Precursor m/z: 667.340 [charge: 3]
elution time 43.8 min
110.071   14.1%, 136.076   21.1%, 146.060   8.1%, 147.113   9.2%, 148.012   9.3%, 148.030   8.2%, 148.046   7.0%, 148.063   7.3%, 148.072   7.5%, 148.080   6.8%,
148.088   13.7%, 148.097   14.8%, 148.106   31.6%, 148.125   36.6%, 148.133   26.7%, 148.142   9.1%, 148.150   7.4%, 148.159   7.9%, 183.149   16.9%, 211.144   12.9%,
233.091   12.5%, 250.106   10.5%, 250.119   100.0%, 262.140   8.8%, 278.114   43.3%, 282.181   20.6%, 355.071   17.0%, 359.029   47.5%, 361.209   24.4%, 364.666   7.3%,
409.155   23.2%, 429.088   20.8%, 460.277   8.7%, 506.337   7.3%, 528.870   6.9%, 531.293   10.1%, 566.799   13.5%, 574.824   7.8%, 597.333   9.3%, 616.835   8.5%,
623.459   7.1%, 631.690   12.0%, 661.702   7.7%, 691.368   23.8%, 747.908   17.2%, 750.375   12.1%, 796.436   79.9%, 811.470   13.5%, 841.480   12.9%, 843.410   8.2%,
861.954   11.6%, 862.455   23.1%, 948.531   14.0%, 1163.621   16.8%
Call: NYMPLAFSQHTIHVVDK [99%]
Elemental formula: C91H138N24O25S
Theoretical neutral mass: 1998.9986 Da
Matched intensity: 55%
Backbone bonds with an ion: 12 of 16
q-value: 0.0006
Protein match: Isoform 3 of Dynactin subunit 4 (DCTN4, Q9UJW0-3)
Protein's organism: Homo sapiens
Measured neutral mass: 1998.998 Da
Order not fixed by the main ion series: N1-Y2, A6-F7, S8-Q9, T11-I12
Identified fragments: 110.071: imm H | 136.076: imm Y | 147.113: y1 | 183.149: internal PL-CO | 211.144: internal PL | 250.119: a2 | 262.140: y2 | 278.114: b2 | 282.181: internal PLA | 361.209: y3 | 409.155: b3 | 460.277: y4 | 531.293: y14+++ | 597.333: y5 | 691.368: y12++ | 747.908: y13++ | 796.436: y14++ | 811.470: y7 | 861.954: y15++ | 862.455: y15++ 13C | 948.531: y8 | 1163.621: y10

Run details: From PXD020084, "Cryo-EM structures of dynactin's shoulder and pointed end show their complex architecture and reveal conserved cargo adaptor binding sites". The specimen is from Homo sapiens. Digestion protease: trypsin. MS used: Orbitrap Fusion Lumos.